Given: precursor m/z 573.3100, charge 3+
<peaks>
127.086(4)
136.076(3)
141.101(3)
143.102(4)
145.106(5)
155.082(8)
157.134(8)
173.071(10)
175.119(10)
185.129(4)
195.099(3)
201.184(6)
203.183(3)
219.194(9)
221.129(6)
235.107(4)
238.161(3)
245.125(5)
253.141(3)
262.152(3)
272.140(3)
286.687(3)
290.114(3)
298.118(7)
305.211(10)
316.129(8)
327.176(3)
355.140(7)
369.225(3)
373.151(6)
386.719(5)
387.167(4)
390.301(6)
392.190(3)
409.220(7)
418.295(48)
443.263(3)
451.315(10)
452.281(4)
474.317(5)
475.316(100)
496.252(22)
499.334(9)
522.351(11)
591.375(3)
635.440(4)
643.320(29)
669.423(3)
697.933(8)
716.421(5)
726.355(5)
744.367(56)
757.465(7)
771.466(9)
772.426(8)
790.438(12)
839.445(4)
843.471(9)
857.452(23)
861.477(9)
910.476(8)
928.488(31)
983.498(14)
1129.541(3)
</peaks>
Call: [+304.2054]-LGPW[+31.9898]ALTFSFSR (confidence 0.90)
PTMs: an iTRAQ 8-plex tag on the N-terminus and dioxidation on W4
Elemental formula: C74[13C]7H120N19[15N]O21
Theoretical neutral mass: 1716.9142 Da
Bond coverage: 10 of 11
Taxon: Phaeodactylum tricornutum
Measured neutral mass: 1716.908 Da
Annotated peaks:
<peaks>
127.086(4) = internal GP-CO
136.076(3) = ?
141.101(3) = ?
143.102(4) = ?
145.106(5) = ?
155.082(8) = internal GP
157.134(8) = internal AL-CO
173.071(10) = ?
175.119(10) = y1
185.129(4) = internal AL
195.099(3) = ?
201.184(6) = ?
203.183(3) = ?
219.194(9) = ?
221.129(6) = ?
235.107(4) = internal FS
238.161(3) = ?
245.125(5) = y2-NH3
253.141(3) = ?
262.152(3) = y2
272.140(3) = ?
286.687(3) = ?
290.114(3) = internal W[+31.9898]A
298.118(7) = ?
305.211(10) = tag ion
316.129(8) = internal PW[+31.9898]
327.176(3) = ?
355.140(7) = ?
369.225(3) = ?
373.151(6) = internal GPW[+31.9898]
386.719(5) = ?
387.167(4) = internal PW[+31.9898]A
390.301(6) = a1
392.190(3) = y3-NH3
409.220(7) = y3
418.295(48) = b1
443.263(3) = ?
451.315(10) = ?
452.281(4) = ?
474.317(5) = ?
475.316(100) = b2
496.252(22) = y4
499.334(9) = ?
522.351(11) = ?
591.375(3) = ?
635.440(4) = ?
643.320(29) = y5
669.423(3) = ?
697.933(8) = ?
716.421(5) = ?
726.355(5) = y6-H2O
744.367(56) = y6
757.465(7) = ?
771.466(9) = ?
772.426(8) = b4-H2O
790.438(12) = b4
839.445(4) = y7-H2O
843.471(9) = b5-H2O
857.452(23) = y7
861.477(9) = b5
910.476(8) = y8-H2O
928.488(31) = y8
983.498(14) = ?
1129.541(3) = y9-NH3
</peaks>

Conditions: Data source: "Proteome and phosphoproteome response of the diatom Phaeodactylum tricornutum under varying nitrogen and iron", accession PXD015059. The sample comes from Phaeodactylum tricornutum. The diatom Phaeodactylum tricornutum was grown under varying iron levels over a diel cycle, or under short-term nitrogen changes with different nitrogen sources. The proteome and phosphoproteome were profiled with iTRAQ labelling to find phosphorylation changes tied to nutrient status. The sample: material: cells. Peptides were generated by digestion with trypsin. The mass spectrometer used for acquisition was LTQ Orbitrap Velos.